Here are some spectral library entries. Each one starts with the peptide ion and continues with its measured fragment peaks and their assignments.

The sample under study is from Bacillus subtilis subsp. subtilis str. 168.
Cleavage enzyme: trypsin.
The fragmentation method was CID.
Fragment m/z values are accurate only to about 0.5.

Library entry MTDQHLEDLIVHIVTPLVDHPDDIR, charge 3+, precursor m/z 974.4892
1. 1490.04 | 88 "y13"
2. 1377.98 | 169 "y12 M+1"
3. 1376.93 | 347 "y12"
4. 1319.38 | 124
5. 1318.75 | 270
6. 1318.03 | 999 "b23++"
7. 1309.85 | 122
8. 1309.04 | 160 "b23-H2O++"
9. 1296.87 | 120 "b11 M+1"
10. 1295.86 | 206 "b11"
11. 1278.75 | 193 "y11 M+1"
12. 1277.86 | 364 "y11"
13. 1261.09 | 103
14. 1260.14 | 71 "b22++"
15. 1224.92 | 81
16. 1223.99 | 103 "y21++"
17. 1197.57 | 70 "b10 M+1"
18. 1196.63 | 102 "b10"
19. 1178.66 | 88
20. 1177.77 | 369 "y10 M+1"
21. 1176.69 | 451 "y10"
22. 1155.62 | 178 "y20++"
23. 1154.57 | 158 "b20++"
24. 1114.69 | 95
25. 1099.83 | 86
26. 1098.96 | 192 "y19++"
27. 1086.91 | 89
28. 1085.95 | 241 "b19++"
29. 1083.69 | 91 "b9"
30. 1080.12 | 93
31. 1076.82 | 83 "b19-H2O++"
32. 990.51 | 80
33. 963.36 | 163
34. 958.86 | 82
35. 957.67 | 87
36. 953.66 | 70
37. 952.82 | 73
38. 934.22 | 71
39. 920.46 | 97 "y16++"
40. 883.03 | 81
41. 873.76 | 303 "b15++"
42. 867.53 | 84 "y7"
43. 865.83 | 110
44. 864.72 | 396 "b15-H2O++"
45. 863.75 | 110 "y15++"
46. 859.63 | 88
47. 855.69 | 108 "b7"
48. 853.29 | 186
49. 851.82 | 122
50. 823.22 | 390 "b14++"
51. 816.09 | 84
52. 814.23 | 165 "y14++ or b14-H2O++"
53. 774.53 | 110
54. 773.63 | 483 "b13++"
55. 759.64 | 94
56. 753.51 | 100 "y6 M+1"
57. 752.43 | 406 "y6"
58. 726.51 | 93 "b6"
59. 717.72 | 251
60. 716.94 | 328 "b12++"
61. 708.19 | 80 "b12-H2O++"
62. 615.50 | 129 "y5"
63. 588.93 | 106 "y10++"
64. 288.22 | 87 "y2"
How sure: almost certain, 99%

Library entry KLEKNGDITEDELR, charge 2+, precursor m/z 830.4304
1. 1373.77 | 133 "b12 M+1"
2. 1372.80 | 244 "b12"
3. 1290.79 | 254 "y11 M+1"
4. 1289.69 | 396 "y11"
5. 1244.80 | 225 "b11 M+1"
6. 1243.71 | 397 "b11"
7. 1182.06 | 151
8. 1163.70 | 122
9. 1162.67 | 586 "y10 M+1"
10. 1161.65 | 999 "y10"
11. 1145.83 | 186
12. 1133.76 | 200
13. 1110.15 | 206
14. 1109.40 | 420
15. 1095.95 | 158
16. 1048.60 | 446 "y9 M+1"
17. 1047.52 | 918 "y9"
18. 1046.33 | 512
19. 1005.75 | 154
20. 1004.75 | 292
21. 990.62 | 136 "y8"
22. 904.64 | 127
23. 903.71 | 266
24. 876.56 | 434 "y7 M+1"
25. 875.55 | 777 "y7"
26. 866.84 | 157
27. 822.60 | 333
28. 821.72 | 768 "p-H2O++"
29. 819.18 | 156
30. 814.55 | 157
31. 813.66 | 713
32. 812.79 | 670
33. 795.41 | 164
34. 791.14 | 401
35. 786.57 | 264 "b7 M+1"
36. 785.60 | 472 "b7"
37. 768.56 | 185 "b7-NH3"
38. 766.67 | 642 "y13++"
39. 763.41 | 225 "y6 M+1"
40. 762.48 | 528 "y6"
41. 759.55 | 216
42. 757.72 | 154
43. 741.49 | 175
44. 723.54 | 182
45. 710.11 | 472 "y12++"
46. 705.74 | 192
47. 701.04 | 209
48. 699.47 | 135
49. 661.45 | 221
50. 660.46 | 242
51. 645.62 | 227 "y11++"
52. 640.79 | 218
53. 637.01 | 138
54. 596.39 | 137
55. 595.46 | 221 "b5-H2O"
56. 594.43 | 163
57. 532.37 | 301 "y4"
58. 528.35 | 138
59. 511.36 | 130
60. 502.96 | 165
61. 499.43 | 223 "b4"
62. 417.31 | 360 "y3"
63. 288.18 | 239 "y2"
64. 274.27 | 162
How sure: almost certain, 99%